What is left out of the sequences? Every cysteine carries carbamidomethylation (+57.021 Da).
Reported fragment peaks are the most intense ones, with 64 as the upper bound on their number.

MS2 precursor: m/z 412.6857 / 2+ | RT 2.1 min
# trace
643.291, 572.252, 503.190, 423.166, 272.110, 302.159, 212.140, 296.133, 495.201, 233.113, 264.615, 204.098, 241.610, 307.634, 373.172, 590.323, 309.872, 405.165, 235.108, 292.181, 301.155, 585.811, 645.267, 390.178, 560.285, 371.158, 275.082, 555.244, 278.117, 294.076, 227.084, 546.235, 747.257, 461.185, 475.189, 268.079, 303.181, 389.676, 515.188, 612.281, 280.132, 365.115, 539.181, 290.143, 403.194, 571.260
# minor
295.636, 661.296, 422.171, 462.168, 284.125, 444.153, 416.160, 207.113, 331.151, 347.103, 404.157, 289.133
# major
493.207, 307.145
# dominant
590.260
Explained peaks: 207.113 (a2), 235.108 (b2), 284.125 (PAD internal), 289.133 (y2-H2O), 295.636 (y5^2), 307.145 (y2), 331.151 (y6^2), 347.103 (ADC internal), 403.194 (b4), 404.157 (y3-H2O), 422.171 (y3), 444.153 (PADC internal), 493.207 (y4), 572.252 (y5-H2O), 590.260 (y5), 643.291 (y6-H2O), 661.296 (y6)
Proposed sequence: YAPADCK
Confidence: confident
Mods: only the fixed ones
Molecular formula: C35H53N9O12S
Monoisotopic mass: 823.3534 Da
Protein match: Beta-xylanase (Cthe_1838, A3DGI0)
Taxon: Acetivibrio thermocellus

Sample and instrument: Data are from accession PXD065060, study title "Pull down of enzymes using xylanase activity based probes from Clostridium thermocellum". Species: Acetivibrio thermocellus DSM 2360. Recorded for this sample: strain: DSM 2360; material: secretome; medium: MTC medium with cellobiose. Digestion protease: trypsin. Tandem mass spectra were obtained on timsTOF HT.